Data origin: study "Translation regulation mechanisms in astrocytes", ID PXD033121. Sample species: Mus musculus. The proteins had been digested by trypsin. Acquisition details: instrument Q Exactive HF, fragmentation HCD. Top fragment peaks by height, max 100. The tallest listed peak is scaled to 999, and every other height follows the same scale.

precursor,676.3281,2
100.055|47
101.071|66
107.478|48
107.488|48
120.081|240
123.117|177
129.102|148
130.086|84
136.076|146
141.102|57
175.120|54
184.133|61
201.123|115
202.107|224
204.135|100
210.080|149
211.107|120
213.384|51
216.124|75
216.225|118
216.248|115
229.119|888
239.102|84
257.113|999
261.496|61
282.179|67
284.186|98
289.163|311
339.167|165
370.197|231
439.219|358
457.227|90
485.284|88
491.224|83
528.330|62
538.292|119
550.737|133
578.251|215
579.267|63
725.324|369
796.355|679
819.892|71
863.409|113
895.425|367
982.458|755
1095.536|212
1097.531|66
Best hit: [Acetyl]-DVLSVAFSSDNR
Confidence: 0.80
Fragment annotation: 257.113 = b2, 229.119 = a2, 982.458 = y9, 796.355 = y7, 725.324 = y6, 895.425 = y8, 439.219 = b4-H2O, 289.163 = y2, 120.081 = imm(F), 370.197 = b3, 578.251 = y5, 1095.536 = y10, 538.292 = b5-H2O, 201.123 = LS internal, 457.227 = b4, 239.102 = b2-H2O, 491.224 = y4, 175.120 = y1